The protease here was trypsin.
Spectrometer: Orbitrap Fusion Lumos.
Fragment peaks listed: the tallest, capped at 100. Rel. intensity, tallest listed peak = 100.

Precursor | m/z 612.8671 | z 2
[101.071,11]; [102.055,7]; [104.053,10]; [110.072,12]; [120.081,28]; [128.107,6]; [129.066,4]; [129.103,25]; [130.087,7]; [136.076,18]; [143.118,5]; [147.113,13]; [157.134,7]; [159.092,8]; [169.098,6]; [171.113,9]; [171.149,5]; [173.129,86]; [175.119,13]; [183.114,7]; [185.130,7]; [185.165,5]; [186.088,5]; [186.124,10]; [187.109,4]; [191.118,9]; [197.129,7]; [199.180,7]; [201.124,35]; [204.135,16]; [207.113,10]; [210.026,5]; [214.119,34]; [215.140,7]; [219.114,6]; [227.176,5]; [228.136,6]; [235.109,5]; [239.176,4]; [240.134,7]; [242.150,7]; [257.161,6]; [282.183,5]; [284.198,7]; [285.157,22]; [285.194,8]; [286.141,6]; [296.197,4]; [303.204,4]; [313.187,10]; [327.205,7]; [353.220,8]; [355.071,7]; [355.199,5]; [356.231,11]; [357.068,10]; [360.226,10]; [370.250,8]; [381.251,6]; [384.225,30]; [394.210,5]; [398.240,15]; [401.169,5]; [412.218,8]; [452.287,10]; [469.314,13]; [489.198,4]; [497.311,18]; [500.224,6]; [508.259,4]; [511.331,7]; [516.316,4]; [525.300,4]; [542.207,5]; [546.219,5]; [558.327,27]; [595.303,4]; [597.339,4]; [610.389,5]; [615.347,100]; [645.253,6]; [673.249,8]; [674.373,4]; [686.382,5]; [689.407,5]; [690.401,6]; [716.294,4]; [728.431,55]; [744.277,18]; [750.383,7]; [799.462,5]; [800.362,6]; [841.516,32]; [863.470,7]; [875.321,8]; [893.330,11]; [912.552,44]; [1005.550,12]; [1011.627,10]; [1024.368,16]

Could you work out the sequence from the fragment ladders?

Neutral mass 1223.720 Da (precursor m/z 612.8671, 2+).

From a start of water plus a proton (19.018), the y ions read from the C-terminal end:
y1 147.113: +128.095 = K
y2 204.135: +57.022 = G
y3 303.204: +99.069 = V
y4 360.226: +57.022 = G
y6 558.327: +198.101 = tentatively P + T, order unknown
y7 615.347: +57.020 = G
y8 728.431: +113.084 = L/I
y9 841.516: +113.085 = L/I
y10 912.552: +71.036 = A
y11 1011.627: +99.075 = V
How far from the last y ion to MH+? 213.10 = tentatively N + V, order unknown

The b ions, taken from the N-terminus, build up from a proton (1.007):
b? 214.119: +213.112 = tentatively G + R, or N + V, order unknown
b? 313.187: +99.068 = V
b? 384.225: +71.038 = A
b? 497.311: +113.086 = L/I
b? 610.389: +113.078 = L/I

Together the steps give <gap 213.112>VALLG<gap 198.101>GVGK, with each open stretch written as its mass. Mass does not tell L from I, so L stands for either.

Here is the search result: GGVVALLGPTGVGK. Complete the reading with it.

GGV weighs 213.111, for the gap of 213.112.
PT weighs 198.100, for the gap of 198.101.
The peptide's calculated mass is 1223.724 Da.

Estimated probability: 0.99
Labelled peaks: 129.10 [y1-18]; 130.09 [y1-17]; 147.11 [y1]; 186.12 [a3]; 187.11 [y2-17]; 204.14 [y2]; 214.12 [b3]; 284.20 [VAL internal]; 285.19 [y3-18]; 303.20 [y3]; 313.19 [b4]; 327.21 [GVVA internal]; 355.20 [PTGV internal]; 356.23 [a5]; 360.23 [y4]; 381.25 [LLGP internal]; 384.23 [b5]; 412.22 [PTGVG internal]; 469.31 [a6]; 497.31 [b6]; 558.33 [y6]; 597.34 [y7-18]; 610.39 [b7]; 615.35 [y7]; 728.43 [y8]; 841.52 [y9]; 912.55 [y10]; 1011.63 [y11]